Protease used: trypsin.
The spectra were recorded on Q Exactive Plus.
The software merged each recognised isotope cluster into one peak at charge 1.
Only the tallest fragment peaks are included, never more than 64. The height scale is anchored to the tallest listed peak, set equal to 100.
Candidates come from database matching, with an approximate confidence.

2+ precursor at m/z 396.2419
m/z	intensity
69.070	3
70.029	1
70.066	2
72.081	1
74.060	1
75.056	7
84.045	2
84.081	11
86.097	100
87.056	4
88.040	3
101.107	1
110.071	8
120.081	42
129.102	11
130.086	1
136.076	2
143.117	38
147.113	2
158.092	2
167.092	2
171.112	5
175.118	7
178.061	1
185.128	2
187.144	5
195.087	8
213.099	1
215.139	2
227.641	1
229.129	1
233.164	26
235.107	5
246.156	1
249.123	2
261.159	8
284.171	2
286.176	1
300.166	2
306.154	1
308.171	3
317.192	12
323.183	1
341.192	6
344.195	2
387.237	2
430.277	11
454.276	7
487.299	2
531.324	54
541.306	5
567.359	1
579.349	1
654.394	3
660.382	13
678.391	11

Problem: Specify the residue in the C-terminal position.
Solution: R, arginine.

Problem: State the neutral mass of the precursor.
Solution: 790.469 Da; that is (m/z − 1.00728) times 2.

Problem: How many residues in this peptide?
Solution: The peptide has 7 residues.

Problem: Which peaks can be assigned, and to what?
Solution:
m/z 175.118: y1
m/z 246.156: y2
m/z 317.192: y3
m/z 430.277: y4
m/z 531.324: y5
m/z 678.391: y6
m/z 261.159: b2
m/z 158.092: y1-NH3
m/z 229.129: y2-NH3
m/z 300.166: y3-NH3
m/z 660.382: y6-H2O
m/z 344.195: b3-H2O
m/z 233.164: a2
m/z 387.237: precursor-H2O++
m/z 185.128: int. IA
m/z 187.144: int. TI-CO
m/z 215.139: int. TI
m/z 249.123: int. FT
m/z 286.176: int. TIA
m/z 74.060: Imm-T
m/z 86.097: Imm-L/I
m/z 120.081: Imm-F

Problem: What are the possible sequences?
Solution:
* LFTIAAR, 99%

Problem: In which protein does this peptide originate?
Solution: TonB-dependent receptor (BKM63_05710, A0A1J7CLE5), residues 310 to 316; number of other genes with the same peptide: 1.